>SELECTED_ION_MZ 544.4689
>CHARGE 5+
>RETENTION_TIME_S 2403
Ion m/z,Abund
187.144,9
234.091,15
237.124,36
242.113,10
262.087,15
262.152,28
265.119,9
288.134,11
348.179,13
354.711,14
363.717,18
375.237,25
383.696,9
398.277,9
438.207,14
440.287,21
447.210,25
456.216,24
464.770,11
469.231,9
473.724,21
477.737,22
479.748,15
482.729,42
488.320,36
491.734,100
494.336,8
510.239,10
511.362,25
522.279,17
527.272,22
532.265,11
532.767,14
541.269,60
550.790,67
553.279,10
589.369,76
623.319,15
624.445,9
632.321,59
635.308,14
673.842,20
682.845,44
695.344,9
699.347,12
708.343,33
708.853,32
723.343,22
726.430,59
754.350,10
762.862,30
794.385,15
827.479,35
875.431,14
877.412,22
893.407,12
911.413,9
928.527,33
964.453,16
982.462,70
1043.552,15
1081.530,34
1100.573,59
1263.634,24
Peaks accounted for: {"y2 +SR": 262.152, "y3 +I": 375.237, "y4 +L": 488.320, "y5 +T": 589.369, "y6 +H": 726.430, "y6 2+": 363.717, "y7 +T": 827.479, "y8 +T": 928.527, "y8 2+": 464.770, "y9 +D": 1043.552, "y9 2+": 522.279, "y10 +G": 1100.573, "y10 2+": 550.790, "y11 +Y": 1263.634, "y11 2+": 632.321, "y12 2+ +T": 682.845, "y13 2+ +C(cam)": 762.862, "b7": 723.343, "b9 2+ +ST": 456.216, "b10 +A": 982.462, "b10 2+": 491.734, "b11 +V": 1081.530, "b11 2+": 541.269, "y6-H2O 2+": 354.711, "y11-H2O 2+": 623.319, "y12-H2O 2+": 673.842, "y13-NH3 2+": 754.350, "b9-H2O": 893.407, "b9-H2O 2+": 447.210, "b10-H2O": 964.453, "b10-H2O 2+": 482.729, "b11-H2O 2+": 532.265, "a7": 695.344, "internal C(cam)T-CO": 234.091, "internal TY-CO": 237.124, "internal C(cam)T": 262.087, "internal TY": 265.119, "b11-H2O 2+ isotope": 532.767}
Rank 1: DKEHGGVSTAVIC(cam)TYGDTTHTLISR
How sure: very strong
Precursor mass error: +0.1 ppm
Backbone bonds with an ion: 16 of 24
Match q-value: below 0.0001
Protein match: 4-hydroxyphenylpyruvate dioxygenase (FUG_LOCUS355963, A0A2H3FGZ3)
Position in protein: 167-191
Precursor neutral mass: 2717.308 Da
Order taken from the database: D1-V7, S8-T9, S24-R25

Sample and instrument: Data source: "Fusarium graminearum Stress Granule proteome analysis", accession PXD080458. The sample was prepared from Fusarium graminearum. Stress granule-enriched fraction separated by SDS-PAGE; bands excised and trypsin digested; EASY-nLC-1000 with PepMap C18, 90 min gradient; Q Exactive, positive mode, data-dependent top-10 HCD. Protein digestion was performed with trypsin. The instrument was Q Exactive.